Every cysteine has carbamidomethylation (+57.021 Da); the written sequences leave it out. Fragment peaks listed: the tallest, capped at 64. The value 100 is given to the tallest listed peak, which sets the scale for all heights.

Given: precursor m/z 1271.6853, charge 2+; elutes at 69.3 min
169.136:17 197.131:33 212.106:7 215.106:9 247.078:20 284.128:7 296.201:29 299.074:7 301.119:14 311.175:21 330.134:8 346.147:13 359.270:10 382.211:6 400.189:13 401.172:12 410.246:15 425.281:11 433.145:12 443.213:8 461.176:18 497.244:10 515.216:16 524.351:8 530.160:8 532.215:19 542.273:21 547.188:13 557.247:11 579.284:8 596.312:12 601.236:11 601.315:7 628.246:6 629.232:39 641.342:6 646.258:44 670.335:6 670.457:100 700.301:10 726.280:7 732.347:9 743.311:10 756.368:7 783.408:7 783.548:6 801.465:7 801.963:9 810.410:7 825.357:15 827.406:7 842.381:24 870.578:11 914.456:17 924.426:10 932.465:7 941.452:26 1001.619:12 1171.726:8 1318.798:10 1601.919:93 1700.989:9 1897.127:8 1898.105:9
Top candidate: MDVDANPVVPADFGIMSIPTLLVK
Conf.: 99%
Calculated mass: 2541.3223 Da | Mass error: +13.3 ppm | Share of listed intensity explained: 76% | Cleavages seen: 15 of 23 | Protein: Thioredoxin (trxA, A0AAW9K564) | Position in protein: 54-77 | Order not fixed by the main ion series: M1-D2, P10-D12, G14-I15, P19-L21, L22-K24
Peak labels: int PV-CO at 169.136 | int PV at 197.131 | int NP at 212.106 | int DV at 215.106 | b2 at 247.078 | int PAD at 284.128 | int PVV at 296.201 | int DAN at 301.119 | int NPV at 311.175 | int DVD at 330.134 | b3 at 346.147 | y3 at 359.270 | int ANPV at 382.211 | int VDAN at 400.189 | int DVDA at 401.172 | int NPVV at 410.246 | int IPTL at 425.281 | b4 at 461.176 | int PTLLV at 524.351 | b5 at 532.215 | b6-H2O at 628.246 | b6-NH3 at 629.232 | b6 at 646.258 | y6 at 670.457 | b7-NH3 at 726.280 | b7 at 743.311 | y7 at 783.548 | y15^2 at 801.465 | y15^2 M+1 at 801.963 | b8-NH3 at 825.357 | b8 at 842.381 | y8 at 870.578 | b9-NH3 at 924.426 | b9 at 941.452 | y9 at 1001.619 | y11 at 1171.726 | y12 at 1318.798 | y15 at 1601.919 | y16 at 1700.989 | y18 at 1897.127

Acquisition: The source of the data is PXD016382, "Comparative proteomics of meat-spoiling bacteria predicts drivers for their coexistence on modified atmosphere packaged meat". The sample: material: bacterial cells; medium: meat simulation medium; time: exponential growth phase. Digestion enzyme: trypsin. Precursors were fragmented using HCD; instrument: Q Exactive HF-X.